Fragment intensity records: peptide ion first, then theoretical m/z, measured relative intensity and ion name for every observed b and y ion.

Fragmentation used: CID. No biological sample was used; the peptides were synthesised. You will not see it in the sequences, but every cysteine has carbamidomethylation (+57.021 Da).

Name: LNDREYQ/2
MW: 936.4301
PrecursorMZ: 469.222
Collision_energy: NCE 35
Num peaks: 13
147.076 26 y1
228.134 18 b2
310.140 20 y2
343.161 5 b3
396.188 4 b6^2+
412.680 5 y6^2+
439.182 4 y3
499.262 4 b4
595.283 9 y4
628.305 22 b5
710.310 57 y5
791.368 100 b6
824.353 14 y6

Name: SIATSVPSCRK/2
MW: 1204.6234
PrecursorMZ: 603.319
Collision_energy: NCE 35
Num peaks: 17
201.123 4 b2
272.160 3 b3
324.168 2 y5^2+
373.208 4 b4
417.219 3 y7^2+
460.240 2 b5
467.742 10 y8^2+
503.261 40 y9^2+
550.277 3 y4
559.309 4 b6
559.803 1 y10^2+
647.329 100 y5
746.398 14 y6
833.430 17 y7
934.477 9 y8
1005.515 10 y9
1059.525 2 b10

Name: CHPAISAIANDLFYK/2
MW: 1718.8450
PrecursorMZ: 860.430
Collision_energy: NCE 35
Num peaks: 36
298.097 27 b2
310.176 7 y2
369.174 2 b7^2+
395.150 2 b3
457.245 6 y3
466.187 7 b4
492.263 2 y8^2+
518.256 1 b10^2+
527.782 1 y9^2+
570.329 9 y4
571.298 2 y10^2+
575.769 5 b11^2+
579.271 11 b5
632.311 3 b12^2+
666.303 5 b6
685.356 5 y5
705.845 3 b13^2+
711.885 16 y13^2+
737.340 9 b7
780.414 4 y14^2+
787.377 4 b14^2+
799.398 18 y6
850.424 31 b8
870.436 19 y7
921.461 6 b9
983.520 12 y8
1035.504 2 b10
1054.557 12 y9
1141.589 35 y10
1150.531 7 b11
1254.673 9 y11
1263.615 4 b12
1325.710 4 y12
1410.683 7 b13
1422.763 100 y13
1573.747 4 b14

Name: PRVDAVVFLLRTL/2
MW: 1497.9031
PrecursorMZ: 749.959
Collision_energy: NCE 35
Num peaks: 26
233.150 2 y2
254.161 10 b2
353.230 3 b3
369.219 1 b7^2+
389.251 3 y3
442.753 4 b8^2+
468.257 63 b4
499.295 3 b9^2+
502.335 5 y4
539.294 6 b5
555.837 2 b10^2+
615.419 9 y5
633.888 50 b11^2+
638.362 9 b6
684.411 33 b12^2+
701.432 8 y12^2+
737.430 17 b7
762.487 12 y6
861.556 18 y7
884.499 16 b8
960.624 13 y8
997.583 20 b9
1031.661 100 y9
1110.667 14 b10
1146.688 12 y10
1245.757 23 y11

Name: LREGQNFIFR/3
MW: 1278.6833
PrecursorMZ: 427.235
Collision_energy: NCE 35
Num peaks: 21
175.119 5 y1
218.139 2 y3^2+
270.192 4 b2
291.674 3 y4^2+
292.661 100 b5^2+
322.187 23 y2
348.695 4 y5^2+
349.683 4 b6^2+
399.235 6 b3
412.724 12 y6^2+
435.271 33 y3
456.257 1 b4
479.759 6 b8^2+
505.756 2 y8^2+
553.293 2 b9^2+
582.340 6 y4
583.807 4 y9^2+
584.315 5 b5
696.383 3 y5
698.358 3 b6
845.426 1 b7

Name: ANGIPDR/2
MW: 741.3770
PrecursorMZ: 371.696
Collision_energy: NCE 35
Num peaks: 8
175.119 3 y1
186.087 6 b2
243.109 2 b3
336.177 2 y6^2+
356.193 25 b4
387.199 100 y3
500.283 3 y4
557.304 19 y5

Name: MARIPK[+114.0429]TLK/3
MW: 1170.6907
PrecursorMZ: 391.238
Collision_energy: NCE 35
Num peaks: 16
147.113 3 y1
203.085 2 b2
236.639 1 b4^2+
260.197 2 y2
285.165 1 b5^2+
350.721 12 y5^2+
359.186 2 b3
361.245 7 y3
406.234 5 b6^2+
456.758 3 b7^2+
472.270 7 b4
485.314 16 y7^2+
513.300 7 b8^2+
520.832 100 y8^2+
603.382 2 y4
700.435 2 y5

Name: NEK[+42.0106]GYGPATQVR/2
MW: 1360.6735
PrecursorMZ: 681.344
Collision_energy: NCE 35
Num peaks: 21
244.093 3 b2
274.187 5 y2
402.246 13 y3
414.198 39 b3
471.220 12 b4
474.749 2 y9^2+
503.294 17 y4
559.801 65 y10^2+
574.331 2 y5
624.323 5 y11^2+
634.283 39 b5
671.383 45 y6
691.305 6 b6
728.405 100 y7
859.394 6 b8
891.468 29 y8
948.490 90 y9
960.442 6 b9
1088.501 5 b10
1118.595 14 y10
1187.569 9 b11

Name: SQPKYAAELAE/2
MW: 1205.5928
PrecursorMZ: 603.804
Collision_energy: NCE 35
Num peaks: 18
216.098 16 b2
219.098 9 y2
332.182 5 y3
438.217 3 b8^2+
441.246 2 b4
461.224 5 y4
494.759 48 b9^2+
496.258 20 y9^2+
530.277 100 b10^2+
532.261 6 y5
560.288 1 y10^2+
675.346 7 b6
746.383 8 b7
766.362 2 y7
875.426 19 b8
988.510 30 b9
991.509 80 y9
1059.547 13 b10

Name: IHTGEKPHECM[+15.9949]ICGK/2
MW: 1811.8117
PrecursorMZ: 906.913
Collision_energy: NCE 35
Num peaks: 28
352.198 10 b3
364.165 21 y3
409.219 1 b4
477.249 5 y4
515.259 3 b9^2+
525.712 1 y8^2+
538.262 27 b5
624.284 5 y5
638.286 3 y10^2+
666.357 37 b6
731.318 13 y12^2+
763.410 3 b7
781.842 69 y13^2+
784.315 22 y6
805.350 21 b13^2+
833.860 24 b14^2+
850.371 21 y14^2+
900.469 5 b8
1029.511 19 b9
1050.417 5 y8
1147.469 100 y9
1189.542 5 b10
1275.564 14 y10
1336.577 6 b11
1404.607 1 y11
1449.661 14 b12
1461.628 15 y12
1562.676 21 y13